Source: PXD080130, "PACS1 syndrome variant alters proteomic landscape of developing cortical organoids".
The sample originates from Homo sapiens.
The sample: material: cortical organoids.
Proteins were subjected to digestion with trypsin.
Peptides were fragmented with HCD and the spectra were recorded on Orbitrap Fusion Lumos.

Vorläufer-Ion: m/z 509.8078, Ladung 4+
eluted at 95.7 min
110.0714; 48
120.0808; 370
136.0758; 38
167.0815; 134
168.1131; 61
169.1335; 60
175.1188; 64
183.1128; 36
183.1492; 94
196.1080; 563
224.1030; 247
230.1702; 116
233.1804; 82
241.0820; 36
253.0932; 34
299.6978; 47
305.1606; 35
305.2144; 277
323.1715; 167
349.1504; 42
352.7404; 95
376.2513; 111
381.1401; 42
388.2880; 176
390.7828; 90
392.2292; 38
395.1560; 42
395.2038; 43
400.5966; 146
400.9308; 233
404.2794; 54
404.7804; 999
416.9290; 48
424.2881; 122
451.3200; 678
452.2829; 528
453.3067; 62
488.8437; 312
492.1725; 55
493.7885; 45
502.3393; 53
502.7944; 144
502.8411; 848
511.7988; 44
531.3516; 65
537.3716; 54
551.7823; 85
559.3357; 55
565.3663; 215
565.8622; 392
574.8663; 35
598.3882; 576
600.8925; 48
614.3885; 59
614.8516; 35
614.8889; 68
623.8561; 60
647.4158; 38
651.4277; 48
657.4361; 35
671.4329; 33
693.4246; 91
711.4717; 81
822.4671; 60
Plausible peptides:
#1 (+304.21)-AK(+304.21)PVGS(+79.97)PLFK(+304.21) (very strong)
Modified residues: a TMTpro tag on the N-terminus, a TMTpro tag on K2, phosphorylation on S6 and a TMTpro tag on K10; Matched intensity: 49%; Bond coverage: 9 of 9; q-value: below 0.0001; Species: Homo sapiens; Neutral mass: 2035.202 Da; Residues whose order the peaks leave open: none
Fragment ions:
110.0714; 48 [unassigned]
120.0808; 370 [immonium F]
136.0758; 38 [unassigned]
167.0815; 134 [unassigned]
168.1131; 61 [unassigned]
169.1335; 60 [unassigned]
175.1188; 64 [unassigned]
183.1128; 36 [unassigned]
183.1492; 94 [unassigned]
196.1080; 563 [unassigned]
224.1030; 247 [unassigned]
230.1702; 116 [unassigned]
233.1804; 82 [unassigned]
241.0820; 36 [unassigned]
253.0932; 34 [unassigned]
299.6978; 47 [y2++]
305.1606; 35 [unassigned]
305.2144; 277 [tag ion]
323.1715; 167 [unassigned]
349.1504; 42 [unassigned]
352.7404; 95 [unassigned]
376.2513; 111 [b1]
381.1401; 42 [unassigned]
388.2880; 176 [unassigned]
390.7828; 90 [unassigned]
392.2292; 38 [unassigned]
395.1560; 42 [unassigned]
395.2038; 43 [unassigned]
400.5966; 146 [unassigned]
400.9308; 233 [unassigned]
404.2794; 54 [unassigned]
404.7804; 999 [b2++]
416.9290; 48 [unassigned]
424.2881; 122 [unassigned]
451.3200; 678 [y1]
452.2829; 528 [unassigned]
453.3067; 62 [b3++]
488.8437; 312 [unassigned]
492.1725; 55 [unassigned]
493.7885; 45 [unassigned]
502.3393; 53 [unassigned]
502.7944; 144 [unassigned]
502.8411; 848 [b4++]
511.7988; 44 [unassigned]
531.3516; 65 [b5++]
537.3716; 54 [unassigned]
551.7823; 85 [unassigned]
559.3357; 55 [unassigned]
565.3663; 215 [unassigned]
565.8622; 392 [b6-H3PO4++]
574.8663; 35 [unassigned]
598.3882; 576 [y2]
600.8925; 48 [unassigned]
614.3885; 59 [b7-H3PO4++]
614.8516; 35 [b6++]
614.8889; 68 [b7-H3PO4++ isotope]
623.8561; 60 [unassigned]
647.4158; 38 [unassigned]
651.4277; 48 [unassigned]
657.4361; 35 [unassigned]
671.4329; 33 [unassigned]
693.4246; 91 [unassigned]
711.4717; 81 [y3]
822.4671; 60 [y9-NH3++]